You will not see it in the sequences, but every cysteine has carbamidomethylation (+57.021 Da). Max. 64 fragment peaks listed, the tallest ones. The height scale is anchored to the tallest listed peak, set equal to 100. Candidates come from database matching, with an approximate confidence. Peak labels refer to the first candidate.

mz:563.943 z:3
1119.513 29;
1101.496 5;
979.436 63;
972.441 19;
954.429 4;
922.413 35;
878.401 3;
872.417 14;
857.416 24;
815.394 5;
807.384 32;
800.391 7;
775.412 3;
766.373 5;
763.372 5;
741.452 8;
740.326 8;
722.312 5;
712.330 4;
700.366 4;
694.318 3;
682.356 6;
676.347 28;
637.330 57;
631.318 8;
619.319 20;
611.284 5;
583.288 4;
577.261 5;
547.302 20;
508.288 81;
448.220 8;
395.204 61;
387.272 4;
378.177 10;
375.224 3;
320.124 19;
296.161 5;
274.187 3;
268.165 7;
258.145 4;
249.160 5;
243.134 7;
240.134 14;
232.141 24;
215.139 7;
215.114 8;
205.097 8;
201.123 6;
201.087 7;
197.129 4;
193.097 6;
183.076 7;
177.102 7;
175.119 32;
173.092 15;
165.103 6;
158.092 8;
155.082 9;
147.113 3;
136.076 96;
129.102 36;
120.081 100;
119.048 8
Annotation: 175.12 = y1+ +R, 232.14 = y2+ +G, 395.20 = y3+ +Y, 508.29 = y4+ +L, 637.33 = y5+ +E, 800.39 = y6+ +Y, 857.42 = y7+ +G, 972.44 = y8+ +D, 1119.51 = y9+ +F, 201.09 = b2+ +EA, 158.09 = y1-NH3+, 215.11 = y2-NH3+, 378.18 = y3-NH3+, 619.32 = y5-H2O+, 954.43 = y8-H2O+, 1101.50 = y9-H2O+, 183.08 = b2-H2O+, 296.16 = b3-H2O+, 700.37 = b6-H2O+, 815.39 = b7-H2O+, 872.42 = b8-H2O+, 173.09 = a2+, 215.14 = IE-CO internal, 240.13 = EK-H2O internal, 243.13 = IE internal, 258.15 = EK internal, 320.12 = FDG internal, 448.22 = KFDG internal, 120.08 = imm(F), 136.08 = imm(Y)
Peptide matches:
#1 EAIEKFDGYELYGR	confident
Mods: none
Calculated monoisotopic mass: 1688.8046 Da

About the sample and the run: The sample originates from Schistosoma mansoni. Adult worms perfused from mice at 45 days, fixed in RNAlater, microdissected; sonicated, RapiGest denaturation, reduction/alkylation, trypsin digestion; nano-LC-MS/MS DDA on Q Exactive HF, Orbitrap Fusion (CID/HCD) or Q Exactive (geLC). The peptides result from digestion with trypsin.